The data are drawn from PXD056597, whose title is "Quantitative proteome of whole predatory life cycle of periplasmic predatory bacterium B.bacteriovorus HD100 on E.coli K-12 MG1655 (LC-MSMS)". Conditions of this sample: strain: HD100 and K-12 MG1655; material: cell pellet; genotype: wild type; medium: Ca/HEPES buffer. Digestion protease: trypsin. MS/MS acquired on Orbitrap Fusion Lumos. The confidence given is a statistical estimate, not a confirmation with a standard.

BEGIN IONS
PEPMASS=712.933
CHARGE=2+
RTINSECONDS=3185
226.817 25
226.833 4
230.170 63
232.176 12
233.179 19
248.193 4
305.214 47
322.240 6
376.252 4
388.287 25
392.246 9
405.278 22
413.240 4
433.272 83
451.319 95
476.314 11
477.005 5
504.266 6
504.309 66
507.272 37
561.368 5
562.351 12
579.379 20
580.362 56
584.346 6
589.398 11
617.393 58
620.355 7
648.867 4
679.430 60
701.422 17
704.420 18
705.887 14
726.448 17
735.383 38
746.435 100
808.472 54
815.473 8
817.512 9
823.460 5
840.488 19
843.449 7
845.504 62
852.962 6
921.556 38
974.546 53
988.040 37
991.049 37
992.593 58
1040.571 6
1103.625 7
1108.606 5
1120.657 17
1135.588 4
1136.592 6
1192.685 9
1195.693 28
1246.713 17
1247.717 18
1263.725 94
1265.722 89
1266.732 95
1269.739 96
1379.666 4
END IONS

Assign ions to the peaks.
451.319 y1, 580.362 y2, 679.430 y3, 808.472 y4, 921.556 y5, 992.593 y6, 433.272 b1, 504.309 b2, 617.393 b3, 746.435 b4, 845.504 b5, 974.546 b6, 562.351 y2-H2O, 405.278 a1, 476.314 a2, 589.398 a3, 817.512 a5, 704.420 precursor-NH3²⁺, 413.240 internal-ALEV, 305.214 whole tag

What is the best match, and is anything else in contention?
(+304.21)-QALEVEK(+304.21)
Confidence in the match: 99%
Probably mixed in: (+304.21)-SDIDK(+304.21)ENFQK(+304.21) (3+), giving 507.272 b2, 579.379 y2, 620.355 b3, 726.448 y3, 735.383 b4, 840.488 y4